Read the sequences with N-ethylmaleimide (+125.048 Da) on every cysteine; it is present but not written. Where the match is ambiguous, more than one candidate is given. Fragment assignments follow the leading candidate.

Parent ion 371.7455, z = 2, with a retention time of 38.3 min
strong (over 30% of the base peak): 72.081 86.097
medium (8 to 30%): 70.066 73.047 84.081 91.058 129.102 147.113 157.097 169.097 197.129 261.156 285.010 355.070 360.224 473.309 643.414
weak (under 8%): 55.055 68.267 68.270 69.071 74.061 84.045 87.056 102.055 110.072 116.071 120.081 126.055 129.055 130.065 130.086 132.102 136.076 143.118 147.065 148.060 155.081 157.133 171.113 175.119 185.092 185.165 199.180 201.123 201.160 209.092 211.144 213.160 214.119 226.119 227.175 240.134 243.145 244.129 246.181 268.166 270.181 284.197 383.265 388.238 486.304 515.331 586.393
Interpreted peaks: 147.113 [y1 +K]; 261.156 [y2 +N]; 360.224 [y3 +V]; 473.309 [y4 +I]; 586.393 [y5 +I]; 643.414 [y6 +G]; 157.097 [b2 +VG]; 270.181 [b3 +I]; 383.265 [b4 +I]; 130.086 [y1-NH3]; 243.145 [y2-H2O]; 244.129 [y2-NH3]; 129.102 [a2]; 143.118 [internal GI-CO]; 171.113 [internal GI]; 185.165 [internal IV-CO]; 199.180 [internal II-CO]; 213.160 [internal IV]; 214.119 [internal VN]; 227.175 [internal II]; 284.197 [internal GII]; 72.081 [imm. V]; 84.081 [imm. K-NH3]; 86.097 [imm. L/I]; 87.056 [imm. N]
Putative peptide: VGIIVNK, probability 99%
Modified residues: none; Formula: C34H63N9O9; Calculated mass: 741.4749 Da; Bond coverage: 6 of 6; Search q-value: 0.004; Taxon: Caenorhabditis elegans; Neutral mass: 741.476 Da; Cleavage: one end was not made by the enzyme; Order not fixed by the main ion series: none

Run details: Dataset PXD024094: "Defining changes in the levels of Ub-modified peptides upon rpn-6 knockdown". Taxonomy: Caenorhabditis elegans. The peptides come from proteins digested with trypsin. Acquired on Q Exactive HF with HCD.